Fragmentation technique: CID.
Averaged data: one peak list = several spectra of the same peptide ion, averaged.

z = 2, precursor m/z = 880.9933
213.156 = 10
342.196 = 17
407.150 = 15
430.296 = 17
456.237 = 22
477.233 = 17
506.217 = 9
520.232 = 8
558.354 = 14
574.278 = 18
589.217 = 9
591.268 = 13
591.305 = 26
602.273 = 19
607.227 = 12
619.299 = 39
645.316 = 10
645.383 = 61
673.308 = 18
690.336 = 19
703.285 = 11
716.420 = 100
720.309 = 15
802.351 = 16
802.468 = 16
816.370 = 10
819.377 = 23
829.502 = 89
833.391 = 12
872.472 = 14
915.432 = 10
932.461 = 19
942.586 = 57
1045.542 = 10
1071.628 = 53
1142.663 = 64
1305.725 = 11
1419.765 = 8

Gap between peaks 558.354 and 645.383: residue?
Observed 87.029, residue mass 87.032, matched to serine (S).

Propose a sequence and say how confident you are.
LVENYAELLASQGLLK
How sure: 0.99
Other contenders: none in contention

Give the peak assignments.
716.420: y7
829.502: y8
1142.663: y11
645.383: y6
942.586: y9
1071.628: y10
619.299: b5
591.305: a5
819.377: b7
456.237: b4
690.336: b6
602.273: b5-NH3
932.461: b8
673.308: b6-NH3
477.233: internal YAEL
430.296: y4
342.196: b3
802.351: b7-NH3
407.150: internal ENY
872.472: prec-NH3++
558.354: y5
1305.725: y12
915.432: b8-NH3
213.156: b2
1045.542: b9
506.217: internal VENY
1419.765: y13

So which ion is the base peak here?
The signal at m/z 716.420 corresponds to y7, namely the last 7 residues (ASQGLLK), charge 1+.

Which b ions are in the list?
b2, b3, b4, b5, b6, b7, b8 and b9.